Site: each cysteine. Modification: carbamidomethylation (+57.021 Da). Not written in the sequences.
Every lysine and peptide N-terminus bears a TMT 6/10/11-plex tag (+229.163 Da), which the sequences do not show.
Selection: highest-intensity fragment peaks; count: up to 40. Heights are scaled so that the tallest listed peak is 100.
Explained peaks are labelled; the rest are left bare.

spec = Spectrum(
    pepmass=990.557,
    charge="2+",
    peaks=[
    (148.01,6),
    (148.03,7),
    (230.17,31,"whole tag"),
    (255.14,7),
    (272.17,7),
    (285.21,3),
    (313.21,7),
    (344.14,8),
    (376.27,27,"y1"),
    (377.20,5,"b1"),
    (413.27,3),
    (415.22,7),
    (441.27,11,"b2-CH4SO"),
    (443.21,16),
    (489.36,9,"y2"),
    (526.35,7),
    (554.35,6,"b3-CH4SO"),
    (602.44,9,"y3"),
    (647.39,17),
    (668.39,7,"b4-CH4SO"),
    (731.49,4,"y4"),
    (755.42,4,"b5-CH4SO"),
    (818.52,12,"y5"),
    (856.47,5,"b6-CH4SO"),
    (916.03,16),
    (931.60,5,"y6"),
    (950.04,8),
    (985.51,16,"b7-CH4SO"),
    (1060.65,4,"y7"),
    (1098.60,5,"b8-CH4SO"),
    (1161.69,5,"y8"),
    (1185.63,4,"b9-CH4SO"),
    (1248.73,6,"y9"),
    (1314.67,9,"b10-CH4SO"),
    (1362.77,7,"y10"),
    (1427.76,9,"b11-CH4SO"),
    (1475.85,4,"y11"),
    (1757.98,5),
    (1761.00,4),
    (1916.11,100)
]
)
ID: M[+15.9949]QLNSTEISELIK [99%]
Formula: C80[13C]8H152N18[15N]2O28S
Theoretical neutral mass: 1979.1015 Da
Intensity explained: 47%
Bond coverage: 12 of 12
Residues whose order the peaks leave open: none

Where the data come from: Digested with trypsin. For these measurements the instrument was Orbitrap Fusion Lumos.